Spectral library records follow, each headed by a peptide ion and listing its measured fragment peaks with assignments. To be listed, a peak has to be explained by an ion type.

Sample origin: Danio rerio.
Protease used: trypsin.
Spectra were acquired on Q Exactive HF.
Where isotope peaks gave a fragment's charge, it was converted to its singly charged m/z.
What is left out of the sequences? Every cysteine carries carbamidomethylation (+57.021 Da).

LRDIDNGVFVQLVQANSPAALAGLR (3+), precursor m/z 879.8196
[
202.082: 17 (int. NS)
228.134: 15 (int. VQ)
242.150: 8 (int. QL)
341.218: 12 (int. VQL)
375.203: 9 (int. FVQ)
416.260: 10 (y4)
515.771: 8 (b9++)
529.347: 7 (y5)
575.817: 7 (y12-H2O++)
600.381: 12 (y6)
613.319: 10 (b5)
629.334: 9 (b11++)
768.474: 78 (y8)
784.392: 8 (b7)
855.504: 36 (y9)
883.463: 54 (b8)
952.524: 7 (y10-NH3)
969.551: 90 (y10)
1023.553: 9 (y11-NH3)
1030.528: 63 (b9)
1040.583: 90 (y11)
1112.564: 27 (b10-NH3)
1129.597: 9 (b10)
1151.611: 30 (y12-NH3)
1168.644: 100 (y12)
1257.668: 27 (b11)
1267.715: 40 (y13)
1370.748: 18 (b12)
1441.825: 7 (a13)
1469.817: 20 (b13)
]
Confidence: almost certain, 99%